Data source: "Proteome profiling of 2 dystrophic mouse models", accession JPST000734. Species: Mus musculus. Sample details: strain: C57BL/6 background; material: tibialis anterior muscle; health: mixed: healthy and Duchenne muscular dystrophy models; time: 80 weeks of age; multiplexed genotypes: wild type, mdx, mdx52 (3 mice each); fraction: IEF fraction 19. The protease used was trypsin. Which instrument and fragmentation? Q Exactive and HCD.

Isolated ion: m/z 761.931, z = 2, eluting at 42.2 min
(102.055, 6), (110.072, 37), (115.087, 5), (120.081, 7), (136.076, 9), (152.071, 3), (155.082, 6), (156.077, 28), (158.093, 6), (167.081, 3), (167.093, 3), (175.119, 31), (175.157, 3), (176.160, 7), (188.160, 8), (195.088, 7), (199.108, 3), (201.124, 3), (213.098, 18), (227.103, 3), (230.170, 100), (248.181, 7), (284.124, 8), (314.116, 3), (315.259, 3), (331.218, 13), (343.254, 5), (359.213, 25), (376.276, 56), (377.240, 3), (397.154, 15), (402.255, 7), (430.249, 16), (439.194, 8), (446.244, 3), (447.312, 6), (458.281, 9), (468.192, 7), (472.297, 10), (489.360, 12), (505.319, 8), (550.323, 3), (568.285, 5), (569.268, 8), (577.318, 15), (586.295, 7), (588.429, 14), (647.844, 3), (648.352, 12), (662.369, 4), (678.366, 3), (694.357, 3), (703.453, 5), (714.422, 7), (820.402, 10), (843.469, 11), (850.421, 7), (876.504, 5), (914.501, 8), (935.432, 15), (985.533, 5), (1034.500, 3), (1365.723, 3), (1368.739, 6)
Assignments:
- 376.276: y1 +K[+229.1629]
- 489.360: y2 +I
- 588.429: y3 +V
- 703.453: y4 +D
- 359.213: b1 +[+229.1629]-E
- 430.249: b2 +A
- 577.318: b3 +F
- 648.352: b4 +A
- 820.402: b6 +GD
- 935.432: b7 +D
- 1034.500: b8 +V
- 331.218: a1
- 402.255: a2
- 102.055: imm(E)
- 120.081: imm(F)
- 230.170: tag ion
First choice: [+229.1629]-EAFAGDDVIK[+229.1629]
Certainty: high
Modified residues: a TMT 6/10/11-plex tag on the N-terminus and a TMT 6/10/11-plex tag on K10
Molecular formula: C63[13C]8H113N13[15N]2O21
Matched intensity: 47%
Bonds covered: 8 of 9
Protein's organism: Mus musculus
Precursor neutral mass: 1521.847 Da
Residues the ladder does not order: G5-D6